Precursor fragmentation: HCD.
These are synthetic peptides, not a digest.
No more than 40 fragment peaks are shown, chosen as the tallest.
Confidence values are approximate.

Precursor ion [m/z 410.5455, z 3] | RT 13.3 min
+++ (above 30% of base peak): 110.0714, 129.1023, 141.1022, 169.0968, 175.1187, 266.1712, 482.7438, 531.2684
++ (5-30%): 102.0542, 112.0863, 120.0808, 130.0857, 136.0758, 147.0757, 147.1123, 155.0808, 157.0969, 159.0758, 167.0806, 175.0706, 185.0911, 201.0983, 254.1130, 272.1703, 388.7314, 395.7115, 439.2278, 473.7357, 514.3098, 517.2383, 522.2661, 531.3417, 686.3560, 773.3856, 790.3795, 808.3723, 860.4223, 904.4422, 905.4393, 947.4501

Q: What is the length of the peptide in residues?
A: 12 residues long.

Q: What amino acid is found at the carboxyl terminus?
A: Arginine, i.e. R.

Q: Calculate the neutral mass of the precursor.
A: 1228.615 Da, calculated as (m/z − 1.00728) × 3.

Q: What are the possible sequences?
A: PAPSSSGDSLRR (prob. 99%)

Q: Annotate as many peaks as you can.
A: y1 at 175.1187 | y4^2 at 266.1712 | y7^2 at 395.7115 | y8^2 at 439.2278 | y9^2 at 482.7438 | y10^2 at 531.2684 | b2 at 169.0968 | y4-NH3 at 514.3098 | y6-NH3 at 686.3560 | y7-NH3 at 773.3856 | y8-NH3 at 860.4223 | y9-NH3 at 947.4501 | y9-H2O^2 at 473.7357 | y10-H2O^2 at 522.2661 | a2 at 141.1022 | internal SS-CO at 147.0757 | internal PS-CO at 157.0969 | internal PS-H2O at 167.0806 | internal SS at 175.0706 | internal PS at 185.0911 | immonium R-NH3 at 112.0863

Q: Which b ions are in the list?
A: b2.

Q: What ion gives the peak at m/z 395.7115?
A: m/z 395.7115, ion y7^2, the last 7 residues (SGDSLRR), charge 2+.